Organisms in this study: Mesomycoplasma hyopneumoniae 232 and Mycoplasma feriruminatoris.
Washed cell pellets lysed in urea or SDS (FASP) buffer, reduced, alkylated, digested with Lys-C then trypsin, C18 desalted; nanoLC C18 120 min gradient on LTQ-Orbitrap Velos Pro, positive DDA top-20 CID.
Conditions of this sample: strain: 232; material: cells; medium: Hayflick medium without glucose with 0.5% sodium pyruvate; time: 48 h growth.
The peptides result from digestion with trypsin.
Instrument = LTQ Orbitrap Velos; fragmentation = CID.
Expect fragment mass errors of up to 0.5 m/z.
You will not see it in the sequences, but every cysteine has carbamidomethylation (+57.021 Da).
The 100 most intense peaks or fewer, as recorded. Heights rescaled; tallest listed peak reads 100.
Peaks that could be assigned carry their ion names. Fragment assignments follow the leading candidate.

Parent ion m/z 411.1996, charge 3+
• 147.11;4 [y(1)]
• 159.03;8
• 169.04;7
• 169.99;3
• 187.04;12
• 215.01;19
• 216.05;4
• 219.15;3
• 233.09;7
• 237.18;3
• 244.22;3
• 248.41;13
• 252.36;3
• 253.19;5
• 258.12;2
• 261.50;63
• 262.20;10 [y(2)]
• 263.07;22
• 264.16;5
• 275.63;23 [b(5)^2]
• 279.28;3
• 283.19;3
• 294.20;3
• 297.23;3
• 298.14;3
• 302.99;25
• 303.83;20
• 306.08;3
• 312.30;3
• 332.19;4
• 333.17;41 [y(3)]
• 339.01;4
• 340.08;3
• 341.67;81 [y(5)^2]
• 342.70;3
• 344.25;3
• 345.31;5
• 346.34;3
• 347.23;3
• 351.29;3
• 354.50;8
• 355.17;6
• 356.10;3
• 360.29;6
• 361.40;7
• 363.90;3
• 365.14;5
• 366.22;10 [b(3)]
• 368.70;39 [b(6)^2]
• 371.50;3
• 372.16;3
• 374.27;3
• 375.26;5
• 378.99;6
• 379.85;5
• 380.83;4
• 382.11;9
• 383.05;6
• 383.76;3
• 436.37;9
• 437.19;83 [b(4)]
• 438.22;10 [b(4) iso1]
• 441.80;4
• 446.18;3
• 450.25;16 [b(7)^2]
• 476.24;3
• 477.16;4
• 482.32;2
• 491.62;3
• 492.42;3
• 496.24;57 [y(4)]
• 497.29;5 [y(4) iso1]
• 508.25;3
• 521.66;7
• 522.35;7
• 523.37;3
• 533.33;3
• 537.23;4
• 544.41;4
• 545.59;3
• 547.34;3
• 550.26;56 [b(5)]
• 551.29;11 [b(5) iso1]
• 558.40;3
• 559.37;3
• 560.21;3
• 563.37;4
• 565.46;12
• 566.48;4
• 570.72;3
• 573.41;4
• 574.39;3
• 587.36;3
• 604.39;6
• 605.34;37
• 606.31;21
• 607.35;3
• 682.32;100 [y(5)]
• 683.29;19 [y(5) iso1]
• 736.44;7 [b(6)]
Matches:
#1 NHNAIWYADK [99%]
Modifications: none
Chemical formula: C56H78N16O16
Precursor error: -1.0 ppm
Cleavages seen: 7 of 9
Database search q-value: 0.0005
Protein: Small ribosomal subunit protein uS3 (rpsC, Q601K8)
Position in protein: 17-26
Protein's organism: Mesomycoplasma hyopneumoniae